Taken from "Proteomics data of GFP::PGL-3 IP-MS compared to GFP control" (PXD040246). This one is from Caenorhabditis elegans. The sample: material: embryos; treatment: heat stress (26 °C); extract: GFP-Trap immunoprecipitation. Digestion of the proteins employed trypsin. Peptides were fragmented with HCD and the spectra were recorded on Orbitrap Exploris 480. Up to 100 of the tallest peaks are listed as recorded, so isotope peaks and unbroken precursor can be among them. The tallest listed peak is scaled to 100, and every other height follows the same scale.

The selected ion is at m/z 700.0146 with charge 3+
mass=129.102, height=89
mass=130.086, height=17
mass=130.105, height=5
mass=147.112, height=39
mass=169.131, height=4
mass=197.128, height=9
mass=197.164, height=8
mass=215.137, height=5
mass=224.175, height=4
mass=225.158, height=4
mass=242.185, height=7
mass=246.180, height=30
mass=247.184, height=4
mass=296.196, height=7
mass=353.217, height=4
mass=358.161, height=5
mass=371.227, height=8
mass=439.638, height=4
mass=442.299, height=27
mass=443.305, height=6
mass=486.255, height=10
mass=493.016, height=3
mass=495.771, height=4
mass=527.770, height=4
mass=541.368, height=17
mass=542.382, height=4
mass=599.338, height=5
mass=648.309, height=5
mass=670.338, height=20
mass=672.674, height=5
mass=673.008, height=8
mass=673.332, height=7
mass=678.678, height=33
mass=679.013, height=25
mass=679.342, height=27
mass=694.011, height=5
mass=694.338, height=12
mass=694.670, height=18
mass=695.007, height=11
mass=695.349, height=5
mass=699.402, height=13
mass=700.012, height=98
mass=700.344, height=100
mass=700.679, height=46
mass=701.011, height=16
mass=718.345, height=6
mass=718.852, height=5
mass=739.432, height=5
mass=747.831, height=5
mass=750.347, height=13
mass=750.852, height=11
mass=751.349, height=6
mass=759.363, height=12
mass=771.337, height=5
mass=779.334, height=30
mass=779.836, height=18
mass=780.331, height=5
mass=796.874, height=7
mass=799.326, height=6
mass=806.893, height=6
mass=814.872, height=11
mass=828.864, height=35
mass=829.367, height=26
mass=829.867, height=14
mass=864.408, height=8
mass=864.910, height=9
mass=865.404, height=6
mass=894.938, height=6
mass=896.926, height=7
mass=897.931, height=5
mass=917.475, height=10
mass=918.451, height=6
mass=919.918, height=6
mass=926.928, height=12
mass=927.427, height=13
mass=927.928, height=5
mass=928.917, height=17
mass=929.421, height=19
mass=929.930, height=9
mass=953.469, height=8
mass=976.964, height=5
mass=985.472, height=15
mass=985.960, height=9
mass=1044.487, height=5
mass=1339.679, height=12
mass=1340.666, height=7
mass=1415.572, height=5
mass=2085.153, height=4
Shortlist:
- KLEDIC(+57.02)PSTHNM(+15.99)DVPVVK (prob. 99%)
Modified residues: carbamidomethylation on C6 and oxidation on M12; Calculated monoisotopic mass: 2097.0235 Da; Cleavages seen: 13 of 17; Neutral mass: 2097.022 Da
Identified fragments: 147.112 is y1, 246.180 is y2, 442.299 is y4, 541.368 is y5, 917.475 is y8, 527.770 is y9 2+, 1339.679 is y12, 670.338 is y12 2+, 750.347 is y13 2+, 806.893 is y14 2+, 864.408 is y15 2+, 928.917 is y16 2+, 985.472 is y17 2+, 242.185 is b2, 371.227 is b3, 486.255 is b4, 599.338 is b5, 759.363 is b6, 1044.487 is b9, 648.309 is b11 2+, 779.334 is b13 2+, 828.864 is b14 2+, 926.928 is b16 2+, 129.102 is y1-H2O, 130.086 is y1-NH3, 739.432 is y7-CH4SO, 495.771 is y9-CH4SO 2+, 896.926 is y16-CH4SO 2+, 919.918 is y16-H2O 2+, 953.469 is y17-CH4SO 2+, 976.964 is y17-NH3 2+, 224.175 is b2-H2O, 225.158 is b2-NH3, 353.217 is b3-H2O, 678.678 is parent-CH4SO 3+, 694.011 is parent-H2O 3+, 694.338 is parent-NH3 3+, 700.012 is parent 3+, 169.131 is internal VP-CO, 197.128 is internal VP, 296.196 is internal VPV, 358.161 is internal LED, 130.105 is y1-H2O 13C, 247.184 is y2 13C, 443.305 is y4 13C, 679.013 is parent-CH4SO 3+ 13C, 679.342 is parent-CH4SO 3+ 13C2, 694.670 is parent-NH3 3+ 13C, 695.007 is parent-NH3 3+ 13C2, 700.344 is parent 3+ 13C, 700.679 is parent 3+ 13C2, 701.011 is parent 3+ 13C3, 750.852 is y13 2+ 13C, 751.349 is y13 2+ 13C2, 779.836 is b13 2+ 13C, 780.331 is b13 2+ 13C2, 829.367 is b14 2+ 13C, 829.867 is b14 2+ 13C2, 864.910 is y15 2+ 13C, 865.404 is y15 2+ 13C2, 927.427 is b16 2+ 13C, 927.928 is b16 2+ 13C2, 929.421 is y16 2+ 13C, 929.930 is y16 2+ 13C2